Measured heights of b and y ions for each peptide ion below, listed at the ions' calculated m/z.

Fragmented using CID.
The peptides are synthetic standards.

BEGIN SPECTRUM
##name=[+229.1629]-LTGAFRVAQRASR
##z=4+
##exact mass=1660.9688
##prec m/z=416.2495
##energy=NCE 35
131.579 0.04 (y2²⁺)
175.119 0.14 (y1)
230.133 0.11 (y6³⁺)
245.148 0.07 (y4²⁺)
262.151 0.18 (y2)
309.178 0.21 (y5²⁺)
315.190 0.14 (y8³⁺)
333.188 0.39 (y3)
343.254 0.32 (b1)
344.696 0.39 (y6²⁺)
364.212 0.04 (y9³⁺)
387.892 0.07 (y10³⁺)
394.230 1.00 (y7²⁺)
406.899 0.14 (y11³⁺)
438.269 0.39 (b6²⁺)
440.581 0.36 (y12³⁺)
444.302 0.54 (b2)
467.616 0.04 (b11³⁺)
472.281 0.18 (y8²⁺)
487.803 0.36 (b7²⁺)
496.626 0.46 (b12³⁺)
501.323 0.71 (b3)
523.321 0.36 (b8²⁺)
545.815 0.04 (y9²⁺)
572.361 0.86 (b4)
587.351 0.32 (b9²⁺)
609.844 0.11 (y11²⁺)
660.368 0.36 (y12²⁺)
719.429 0.07 (b5)
END SPECTRUM

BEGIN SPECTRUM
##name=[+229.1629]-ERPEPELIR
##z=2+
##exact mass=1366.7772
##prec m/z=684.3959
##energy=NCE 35
288.203 0.01 (y2)
359.213 0.09 (b1)
371.208 0.03 (b4²⁺)
401.287 0.36 (y3)
484.256 0.10 (b6²⁺)
505.293 0.26 (y8²⁺)
515.314 0.23 (b2)
540.798 0.13 (b7²⁺)
597.340 0.31 (b8²⁺)
612.367 0.04 (b3)
627.382 1.00 (y5)
741.409 0.70 (b4)
756.425 0.02 (y6)
838.462 0.01 (b5)
853.478 0.42 (y7)
967.505 0.41 (b6)
1009.579 0.03 (y8)
1080.589 0.08 (b7)
1193.673 0.43 (b8)
END SPECTRUM

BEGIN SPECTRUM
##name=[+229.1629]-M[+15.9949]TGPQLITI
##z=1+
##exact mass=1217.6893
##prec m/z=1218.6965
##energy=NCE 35
377.206 0.02 (b1)
478.253 0.03 (b2)
535.275 0.04 (b3)
684.429 0.01 (y6)
760.386 0.14 (b5)
842.498 0.05 (y8)
873.470 0.38 (b6)
986.554 1.00 (b7)
1087.602 0.43 (b8)
END SPECTRUM

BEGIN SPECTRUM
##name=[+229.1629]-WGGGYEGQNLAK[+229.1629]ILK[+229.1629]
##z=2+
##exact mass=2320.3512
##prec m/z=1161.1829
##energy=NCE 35
376.276 0.25 (y1)
416.250 0.12 (b1)
473.271 0.08 (b2)
489.360 0.29 (y2)
530.292 0.08 (b3)
587.314 0.17 (b4)
602.444 0.25 (y3)
629.437 0.02 (y7²⁺)
721.977 0.44 (y9²⁺)
750.377 0.25 (b5)
786.498 0.06 (y10²⁺)
860.465 0.96 (b12²⁺)
868.030 0.04 (y11²⁺)
879.420 0.60 (b6)
896.540 0.08 (y12²⁺)
917.007 0.42 (b13²⁺)
925.051 0.06 (y13²⁺)
936.441 0.15 (b7)
953.562 0.50 (y14²⁺)
959.702 0.54 (y4)
973.549 0.50 (b14²⁺)
1030.739 1.00 (y5)
1064.500 0.27 (b8)
1143.823 0.69 (y6)
1178.543 0.31 (b9)
1257.866 0.29 (y7)
1291.627 0.31 (b10)
1362.664 0.31 (b11)
1385.924 0.06 (y8)
1442.946 0.62 (y9)
1571.989 0.15 (y10)
1719.922 0.29 (b12)
1735.052 0.06 (y11)
1792.073 0.08 (y12)
1833.006 0.23 (b13)
1849.095 0.06 (y13)
1906.116 0.25 (y14)
1946.090 0.23 (b14)
END SPECTRUM

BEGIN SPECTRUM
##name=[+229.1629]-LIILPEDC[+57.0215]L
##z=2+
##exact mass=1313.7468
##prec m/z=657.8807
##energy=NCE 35
292.133 0.03 (y2)
343.254 0.03 (b1)
407.159 0.02 (y3)
456.338 0.06 (b2)
536.202 0.10 (y4)
569.422 0.26 (b3)
633.255 0.83 (y5)
682.506 1.00 (b4)
746.339 0.23 (y6)
859.423 0.04 (y7)
908.602 0.06 (b6)
972.507 0.03 (y8)
1023.629 0.07 (b7)
END SPECTRUM